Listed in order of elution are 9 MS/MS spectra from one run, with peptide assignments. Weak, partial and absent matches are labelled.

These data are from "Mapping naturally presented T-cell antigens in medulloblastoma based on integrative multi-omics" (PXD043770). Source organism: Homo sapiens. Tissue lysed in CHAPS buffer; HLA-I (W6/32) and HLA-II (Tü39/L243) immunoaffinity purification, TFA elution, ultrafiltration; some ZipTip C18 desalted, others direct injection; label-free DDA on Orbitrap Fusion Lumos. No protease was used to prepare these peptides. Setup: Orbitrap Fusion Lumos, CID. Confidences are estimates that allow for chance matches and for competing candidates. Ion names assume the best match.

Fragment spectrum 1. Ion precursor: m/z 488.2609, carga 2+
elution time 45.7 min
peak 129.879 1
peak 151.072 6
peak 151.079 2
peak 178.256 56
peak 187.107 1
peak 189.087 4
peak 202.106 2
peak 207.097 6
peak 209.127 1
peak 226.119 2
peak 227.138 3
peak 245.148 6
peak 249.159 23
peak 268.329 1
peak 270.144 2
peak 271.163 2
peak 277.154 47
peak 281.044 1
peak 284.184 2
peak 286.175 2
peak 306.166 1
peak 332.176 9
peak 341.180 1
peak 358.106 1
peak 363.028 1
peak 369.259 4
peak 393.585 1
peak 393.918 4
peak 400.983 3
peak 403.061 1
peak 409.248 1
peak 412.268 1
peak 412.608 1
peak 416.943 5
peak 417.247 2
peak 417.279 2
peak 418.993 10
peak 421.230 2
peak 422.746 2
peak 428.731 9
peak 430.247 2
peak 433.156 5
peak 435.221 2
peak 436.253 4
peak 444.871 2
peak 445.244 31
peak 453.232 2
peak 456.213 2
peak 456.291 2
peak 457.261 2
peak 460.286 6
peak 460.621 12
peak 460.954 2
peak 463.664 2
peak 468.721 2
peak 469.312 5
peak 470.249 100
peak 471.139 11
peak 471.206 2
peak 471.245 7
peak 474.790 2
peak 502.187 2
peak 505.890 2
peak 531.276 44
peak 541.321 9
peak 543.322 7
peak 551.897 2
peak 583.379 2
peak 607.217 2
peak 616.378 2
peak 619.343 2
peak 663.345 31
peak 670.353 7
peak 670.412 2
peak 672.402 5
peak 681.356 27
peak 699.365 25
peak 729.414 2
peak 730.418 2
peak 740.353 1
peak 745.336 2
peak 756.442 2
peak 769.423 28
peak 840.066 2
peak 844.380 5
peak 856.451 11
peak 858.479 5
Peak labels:
189.087,y2-18
207.097,y2
249.159,a2
277.154,b2
306.166,y3
417.247,a4
445.244,b4
531.276,y5
670.353,b6
681.356,y7-18
699.365,y7
769.423,b7
856.451,b8
Top candidate: IYPAPQVST, near certain
Modified residues: none | Formula: C45H70N10O14 | Error: -0.1 ppm | Cleavages seen: 5 of 8

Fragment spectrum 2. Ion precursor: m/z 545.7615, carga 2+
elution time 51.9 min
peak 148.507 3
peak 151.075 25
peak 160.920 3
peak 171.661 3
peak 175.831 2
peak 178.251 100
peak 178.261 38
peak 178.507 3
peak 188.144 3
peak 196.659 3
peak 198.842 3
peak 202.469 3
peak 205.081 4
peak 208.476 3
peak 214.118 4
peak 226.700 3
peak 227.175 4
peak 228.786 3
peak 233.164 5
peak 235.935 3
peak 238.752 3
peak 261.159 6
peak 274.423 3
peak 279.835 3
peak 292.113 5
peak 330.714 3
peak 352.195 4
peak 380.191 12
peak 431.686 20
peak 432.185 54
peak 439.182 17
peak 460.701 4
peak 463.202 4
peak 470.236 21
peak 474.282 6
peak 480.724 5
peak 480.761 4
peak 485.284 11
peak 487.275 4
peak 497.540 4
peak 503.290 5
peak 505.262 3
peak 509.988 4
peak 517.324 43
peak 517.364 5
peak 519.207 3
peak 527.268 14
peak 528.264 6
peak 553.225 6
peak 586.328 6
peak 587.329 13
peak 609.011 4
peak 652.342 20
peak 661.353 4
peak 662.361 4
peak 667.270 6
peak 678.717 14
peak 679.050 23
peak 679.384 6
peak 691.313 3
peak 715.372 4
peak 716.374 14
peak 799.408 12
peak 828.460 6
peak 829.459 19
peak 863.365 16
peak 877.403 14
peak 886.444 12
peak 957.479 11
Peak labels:
205.081,y2
214.118,b2
292.113,y3
439.182,y4
553.225,y5
652.342,b6
667.270,y6
799.408,b7
877.403,y8
886.444,b8
957.479,b9
Top candidate: NVPLNNFSAD, near certain
Modified residues: none | Formula: C47H71N13O17 | Error: -0.6 ppm | Cleavages seen: 7 of 9

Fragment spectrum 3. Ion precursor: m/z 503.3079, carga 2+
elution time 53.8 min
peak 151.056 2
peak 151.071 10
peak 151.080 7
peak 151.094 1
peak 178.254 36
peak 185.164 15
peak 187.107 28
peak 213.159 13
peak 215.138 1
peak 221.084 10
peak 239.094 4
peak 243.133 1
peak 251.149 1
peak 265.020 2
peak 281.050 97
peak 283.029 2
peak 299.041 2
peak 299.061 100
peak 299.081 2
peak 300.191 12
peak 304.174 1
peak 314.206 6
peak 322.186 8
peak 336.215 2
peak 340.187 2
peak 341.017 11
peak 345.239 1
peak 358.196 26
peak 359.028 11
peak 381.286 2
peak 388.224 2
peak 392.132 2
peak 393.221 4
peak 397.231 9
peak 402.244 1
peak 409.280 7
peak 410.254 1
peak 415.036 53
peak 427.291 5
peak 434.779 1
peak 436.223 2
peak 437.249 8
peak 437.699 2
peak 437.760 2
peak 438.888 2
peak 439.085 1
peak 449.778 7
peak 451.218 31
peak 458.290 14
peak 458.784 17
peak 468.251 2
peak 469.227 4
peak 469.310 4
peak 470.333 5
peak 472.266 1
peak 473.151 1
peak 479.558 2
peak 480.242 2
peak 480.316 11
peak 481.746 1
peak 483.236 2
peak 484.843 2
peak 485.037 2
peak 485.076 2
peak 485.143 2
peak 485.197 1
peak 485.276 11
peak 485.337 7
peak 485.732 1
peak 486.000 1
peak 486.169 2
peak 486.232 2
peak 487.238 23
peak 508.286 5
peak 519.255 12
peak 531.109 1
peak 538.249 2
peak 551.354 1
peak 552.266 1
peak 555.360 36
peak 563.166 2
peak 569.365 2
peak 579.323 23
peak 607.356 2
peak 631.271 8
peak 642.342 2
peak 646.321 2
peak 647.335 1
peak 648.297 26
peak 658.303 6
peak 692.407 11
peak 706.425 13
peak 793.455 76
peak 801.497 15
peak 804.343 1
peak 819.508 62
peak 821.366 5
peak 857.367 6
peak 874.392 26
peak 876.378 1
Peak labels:
185.164,a2
187.107,y2
213.159,b2
300.191,y3
314.206,b3
322.186,AHL internal
388.224,y8-18^2+
393.221,LAAH internal
397.231,y8^2+
409.280,b4-18
410.254,b8^2+
427.291,b4
437.249,y4
437.760,y9-18^2+
449.778,b9-18^2+
458.784,b9^2+
480.316,b5-18
508.286,y5
551.354,b6-18
569.365,b6
579.323,y6
692.407,y7
706.425,b7
793.455,y8
801.497,b8-18
819.508,b8
Top candidate: LVTLAAHLPA, near certain
Modified residues: none | Formula: C47H80N12O12 | Error: -0.6 ppm | Cleavages seen: 8 of 9

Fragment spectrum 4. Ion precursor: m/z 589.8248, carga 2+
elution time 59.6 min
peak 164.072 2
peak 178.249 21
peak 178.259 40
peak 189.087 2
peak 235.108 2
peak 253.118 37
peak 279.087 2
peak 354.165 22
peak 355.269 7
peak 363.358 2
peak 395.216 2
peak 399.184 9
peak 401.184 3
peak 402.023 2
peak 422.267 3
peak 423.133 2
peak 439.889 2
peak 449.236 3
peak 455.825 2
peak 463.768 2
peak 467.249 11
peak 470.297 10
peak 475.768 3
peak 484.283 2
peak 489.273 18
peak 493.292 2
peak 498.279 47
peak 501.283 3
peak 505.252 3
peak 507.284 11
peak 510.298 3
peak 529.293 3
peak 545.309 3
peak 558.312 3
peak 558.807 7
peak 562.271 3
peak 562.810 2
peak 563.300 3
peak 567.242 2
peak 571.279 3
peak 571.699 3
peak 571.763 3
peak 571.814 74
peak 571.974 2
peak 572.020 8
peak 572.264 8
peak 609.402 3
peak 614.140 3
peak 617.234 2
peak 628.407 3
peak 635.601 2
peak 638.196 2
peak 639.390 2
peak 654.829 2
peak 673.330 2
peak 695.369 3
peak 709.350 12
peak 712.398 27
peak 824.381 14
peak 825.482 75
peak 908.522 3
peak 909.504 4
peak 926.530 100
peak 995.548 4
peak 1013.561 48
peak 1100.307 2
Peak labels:
189.087,TS internal
235.108,y2-18
253.118,y2
354.165,y3
355.269,b3
449.236,y4-18
463.768,b9^2+
467.249,y4
470.297,b4
498.279,b10-18^2+
507.284,b10^2+
695.369,b7-17
709.350,y7
712.398,b7
824.381,y8
825.482,b8
908.522,b9-18
909.504,b9-17
926.530,b9
995.548,b10-18
1013.561,b10
Top candidate: KLLDNGALTSF, near certain
Modified residues: none | Formula: C53H87N13O17 | Error: +0.6 ppm | Cleavages seen: 6 of 10

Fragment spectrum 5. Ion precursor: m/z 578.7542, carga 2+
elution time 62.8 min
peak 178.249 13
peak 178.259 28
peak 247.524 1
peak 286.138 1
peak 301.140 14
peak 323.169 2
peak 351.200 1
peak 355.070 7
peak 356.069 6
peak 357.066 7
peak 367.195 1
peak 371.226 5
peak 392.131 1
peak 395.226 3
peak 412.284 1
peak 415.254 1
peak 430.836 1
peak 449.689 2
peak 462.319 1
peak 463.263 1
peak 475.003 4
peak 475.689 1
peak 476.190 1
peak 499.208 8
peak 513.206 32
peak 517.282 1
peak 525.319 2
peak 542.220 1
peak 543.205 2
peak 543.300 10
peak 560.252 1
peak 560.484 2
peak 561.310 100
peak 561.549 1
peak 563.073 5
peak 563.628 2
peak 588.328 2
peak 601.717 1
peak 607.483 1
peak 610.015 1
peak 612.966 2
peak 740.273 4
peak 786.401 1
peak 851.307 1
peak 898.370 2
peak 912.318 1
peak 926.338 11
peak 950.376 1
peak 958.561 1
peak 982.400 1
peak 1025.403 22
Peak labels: no ion series assigned
Top candidate: no peptide assigned

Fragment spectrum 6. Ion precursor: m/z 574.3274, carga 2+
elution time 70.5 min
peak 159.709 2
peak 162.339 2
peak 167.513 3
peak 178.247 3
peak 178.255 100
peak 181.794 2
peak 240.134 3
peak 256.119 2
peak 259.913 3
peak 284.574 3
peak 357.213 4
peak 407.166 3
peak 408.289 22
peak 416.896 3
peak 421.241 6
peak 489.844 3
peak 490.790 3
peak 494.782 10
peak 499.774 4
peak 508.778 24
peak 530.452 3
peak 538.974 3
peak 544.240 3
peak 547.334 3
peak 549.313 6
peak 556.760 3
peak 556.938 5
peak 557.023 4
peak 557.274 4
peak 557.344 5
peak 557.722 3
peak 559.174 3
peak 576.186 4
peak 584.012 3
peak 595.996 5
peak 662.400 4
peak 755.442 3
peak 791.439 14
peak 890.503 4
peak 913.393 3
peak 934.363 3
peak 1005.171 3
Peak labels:
240.134,b3-18
357.213,b4
499.774,b9-18^2+
508.778,b9^2+
549.313,y4
662.400,y5
755.442,b7
791.439,y6
890.503,y7
Top candidate: GSLVEIRNFL, near certain
Modified residues: none | Formula: C52H86N14O15 | Error: +0.5 ppm | Cleavages seen: 6 of 9

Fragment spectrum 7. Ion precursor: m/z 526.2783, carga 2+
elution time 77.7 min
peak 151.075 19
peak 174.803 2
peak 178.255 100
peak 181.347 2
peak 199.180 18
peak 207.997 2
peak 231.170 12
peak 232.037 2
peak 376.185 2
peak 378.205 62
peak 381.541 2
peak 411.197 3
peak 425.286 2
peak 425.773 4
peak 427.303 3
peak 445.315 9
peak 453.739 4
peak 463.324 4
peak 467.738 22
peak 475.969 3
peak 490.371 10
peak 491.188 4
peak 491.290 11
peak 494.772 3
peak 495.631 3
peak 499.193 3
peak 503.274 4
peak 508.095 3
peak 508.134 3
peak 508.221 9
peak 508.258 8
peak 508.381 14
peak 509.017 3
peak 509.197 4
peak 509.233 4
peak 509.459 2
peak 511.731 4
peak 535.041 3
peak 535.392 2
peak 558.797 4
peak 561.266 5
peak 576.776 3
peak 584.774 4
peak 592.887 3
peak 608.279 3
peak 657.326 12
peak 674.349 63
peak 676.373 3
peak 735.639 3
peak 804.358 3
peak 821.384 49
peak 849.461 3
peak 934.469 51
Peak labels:
231.170,y2
376.185,b3
378.205,y3
491.290,y4
561.266,b5
657.326,b6-17
674.349,b6
676.373,y6
804.358,b7-17
821.384,b7
934.469,b8
Top candidate: FLDNAIM[Oxidation]IV, near certain
Modified residues: oxidation on M7 | Formula: C48H78N10O14S | Error: +0.1 ppm | Cleavages seen: 5 of 8

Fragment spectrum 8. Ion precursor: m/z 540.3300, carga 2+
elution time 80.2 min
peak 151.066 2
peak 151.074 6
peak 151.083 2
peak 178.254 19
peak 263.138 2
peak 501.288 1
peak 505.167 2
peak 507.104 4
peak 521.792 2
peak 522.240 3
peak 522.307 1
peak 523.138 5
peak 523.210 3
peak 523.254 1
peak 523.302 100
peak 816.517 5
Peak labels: no ion series assigned
Top candidate: unknown

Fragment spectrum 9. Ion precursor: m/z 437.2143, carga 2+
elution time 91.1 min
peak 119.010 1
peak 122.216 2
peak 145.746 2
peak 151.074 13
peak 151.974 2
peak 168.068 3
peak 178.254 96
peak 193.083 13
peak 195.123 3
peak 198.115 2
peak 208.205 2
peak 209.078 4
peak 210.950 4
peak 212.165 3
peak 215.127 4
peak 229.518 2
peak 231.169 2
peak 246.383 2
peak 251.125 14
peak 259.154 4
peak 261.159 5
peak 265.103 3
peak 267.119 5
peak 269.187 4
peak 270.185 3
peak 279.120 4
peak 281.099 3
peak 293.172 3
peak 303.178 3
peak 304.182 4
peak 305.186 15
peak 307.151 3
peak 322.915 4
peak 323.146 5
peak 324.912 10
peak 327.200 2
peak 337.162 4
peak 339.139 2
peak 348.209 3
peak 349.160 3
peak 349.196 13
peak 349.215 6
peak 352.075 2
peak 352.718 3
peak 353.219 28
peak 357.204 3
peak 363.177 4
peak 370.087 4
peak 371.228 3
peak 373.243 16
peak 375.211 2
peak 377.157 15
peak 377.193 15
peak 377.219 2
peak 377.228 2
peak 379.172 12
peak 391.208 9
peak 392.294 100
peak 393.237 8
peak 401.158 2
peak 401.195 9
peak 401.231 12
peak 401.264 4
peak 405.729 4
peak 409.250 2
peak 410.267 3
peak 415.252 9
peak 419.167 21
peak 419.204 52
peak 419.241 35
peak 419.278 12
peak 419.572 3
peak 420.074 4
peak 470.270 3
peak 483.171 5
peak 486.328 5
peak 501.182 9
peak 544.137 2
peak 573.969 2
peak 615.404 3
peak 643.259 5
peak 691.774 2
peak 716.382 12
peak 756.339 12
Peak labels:
231.169,y2
370.087,b3-18
373.243,y4
483.171,b4-18
486.328,y5
501.182,b4
643.259,b6
716.382,y7
756.339,b7
Top candidate: [Acetyl]-DDDIAALV, very likely
Modified residues: acetylation on the N-terminus | Formula: C37H60N8O16 | Error: +1.5 ppm | Cleavages seen: 5 of 7